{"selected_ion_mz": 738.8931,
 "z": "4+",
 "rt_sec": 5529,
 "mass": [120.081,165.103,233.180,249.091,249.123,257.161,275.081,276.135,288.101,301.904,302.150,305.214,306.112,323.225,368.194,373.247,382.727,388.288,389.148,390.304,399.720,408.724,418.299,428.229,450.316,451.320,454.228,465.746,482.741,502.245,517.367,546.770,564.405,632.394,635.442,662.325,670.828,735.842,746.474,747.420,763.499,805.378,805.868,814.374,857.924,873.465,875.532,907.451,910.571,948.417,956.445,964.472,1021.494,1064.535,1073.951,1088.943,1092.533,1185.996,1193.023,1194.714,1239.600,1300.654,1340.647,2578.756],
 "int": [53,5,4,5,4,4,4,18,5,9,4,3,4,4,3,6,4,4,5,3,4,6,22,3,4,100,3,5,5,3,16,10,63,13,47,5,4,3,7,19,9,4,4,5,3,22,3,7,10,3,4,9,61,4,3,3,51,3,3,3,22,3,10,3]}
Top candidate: (tmtpro)-IVDDC(cam)GGAFTM(ox)GTIGGGIFQAIK(tmtpro)
Match probability: 99%
Chemical formula: C118[13C]14H212N28[15N]4O39S2
Calculated monoisotopic mass: 2951.5382 Da
Bonds covered: 16 of 22
Fragment ions:
  451.320 y1
  564.405 y2
  1021.494 b7
  120.081 imm(F)
  1092.533 b8
  635.442 y3
  418.299 b1
  1239.600 b9
  747.420 b4
  276.135 internal FQ
  517.367 b2
  632.394 b3
  910.571 y5
  1340.647 b10
  964.472 b6
  763.499 y4
  746.474 y4-17
  907.451 b5
  288.101 internal TM(ox)G-18
  249.091 internal TM(ox)
  1064.535 a8
  306.112 internal TM(ox)G
  249.123 internal FT
  275.081 internal C(cam)GG
  305.214 cleaved tag
  390.304 a1
  1194.714 y9

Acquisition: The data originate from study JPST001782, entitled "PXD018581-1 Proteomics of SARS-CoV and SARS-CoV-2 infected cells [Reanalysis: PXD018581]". Conditions of this sample: organism: Homo sapiens; strain: H1299; material: cells. Peptides were generated by digestion with trypsin. Mass spectrometer used: Q Exactive HF-X.